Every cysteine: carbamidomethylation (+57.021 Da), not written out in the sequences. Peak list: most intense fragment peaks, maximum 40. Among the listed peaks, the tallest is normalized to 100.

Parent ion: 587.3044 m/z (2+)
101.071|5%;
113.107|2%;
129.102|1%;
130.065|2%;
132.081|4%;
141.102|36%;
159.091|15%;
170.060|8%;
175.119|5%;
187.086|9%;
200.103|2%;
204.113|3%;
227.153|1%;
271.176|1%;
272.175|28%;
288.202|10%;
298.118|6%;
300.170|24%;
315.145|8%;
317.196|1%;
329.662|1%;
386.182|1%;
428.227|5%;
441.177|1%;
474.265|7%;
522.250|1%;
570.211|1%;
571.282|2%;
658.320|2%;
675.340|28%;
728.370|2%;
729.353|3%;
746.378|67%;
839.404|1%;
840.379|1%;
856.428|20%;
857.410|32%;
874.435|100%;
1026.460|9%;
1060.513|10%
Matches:
1. IWQASNGELR (confidence 99%)
PTMs: none
Elemental formula: C51H80N16O16
Error: +0.4 ppm
Share of listed intensity explained: 81%
Cleavages seen: 7 of 9
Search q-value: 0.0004
Observed mass: 1172.594 Da
Annotated peaks: 175.12: y1; 288.20: y2; 474.27: y4; 675.34: y6; 746.38: y7; 874.44: y8; 1060.51: y9; 300.17: b2; 428.23: b3; 271.18: y2-NH3; 571.28: y5-NH3; 658.32: y6-NH3; 329.66: y6-NH3^2+; 728.37: y7-H2O; 729.35: y7-NH3; 856.43: y8-H2O; 857.41: y8-NH3; 522.25: y9-NH3^2+; 272.18: a2; 200.10: int QA; 315.15: int WQ; 386.18: int WQA; 101.07: imm Q; 159.09: imm W

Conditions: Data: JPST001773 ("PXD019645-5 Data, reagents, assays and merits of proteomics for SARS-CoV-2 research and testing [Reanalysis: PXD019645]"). Proteins were subjected to digestion with trypsin. Source instrument: Orbitrap Fusion Lumos.